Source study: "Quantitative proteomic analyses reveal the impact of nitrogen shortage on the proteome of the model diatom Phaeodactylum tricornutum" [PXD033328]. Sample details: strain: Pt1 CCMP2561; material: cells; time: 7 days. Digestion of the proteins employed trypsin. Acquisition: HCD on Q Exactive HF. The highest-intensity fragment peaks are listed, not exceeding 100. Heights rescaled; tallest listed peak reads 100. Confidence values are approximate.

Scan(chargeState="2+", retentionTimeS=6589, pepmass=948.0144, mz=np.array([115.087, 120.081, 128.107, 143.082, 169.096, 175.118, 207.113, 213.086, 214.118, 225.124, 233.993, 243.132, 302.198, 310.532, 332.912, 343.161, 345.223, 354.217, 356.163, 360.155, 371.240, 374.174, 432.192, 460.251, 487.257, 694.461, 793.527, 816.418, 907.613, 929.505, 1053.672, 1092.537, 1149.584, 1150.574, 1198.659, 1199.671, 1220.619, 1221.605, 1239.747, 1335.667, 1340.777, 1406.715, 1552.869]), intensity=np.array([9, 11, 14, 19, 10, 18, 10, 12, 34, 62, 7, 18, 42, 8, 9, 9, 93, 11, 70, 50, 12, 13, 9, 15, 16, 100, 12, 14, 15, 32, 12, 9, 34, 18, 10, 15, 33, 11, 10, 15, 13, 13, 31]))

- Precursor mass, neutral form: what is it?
  Applying (m/z − 1.00728) × 2 yields 1894.014 Da.

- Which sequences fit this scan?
  - AAAEPDTGEFLVPLLPVR | 99%

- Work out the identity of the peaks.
  * 175.118 = y1+
* 371.240 = y3+
* 694.461 = y6+
* 793.527 = y7+
* 1053.672 = y9+
* 1239.747 = y11+
* 1552.869 = y14+
* 143.082 = b2+
* 214.118 = b3+
* 343.161 = b4+
* 115.087 = a2+
* 120.081 = Imm-F

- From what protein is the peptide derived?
  Uncharacterized protein (PTTT1_LOCUS40245, A0A8J9SBK4), residues 164 to 181.

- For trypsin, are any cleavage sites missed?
  No.

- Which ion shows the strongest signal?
  The peak at m/z 694.461 is y6+: the last 6 residues (PLLPVR), charge 1+.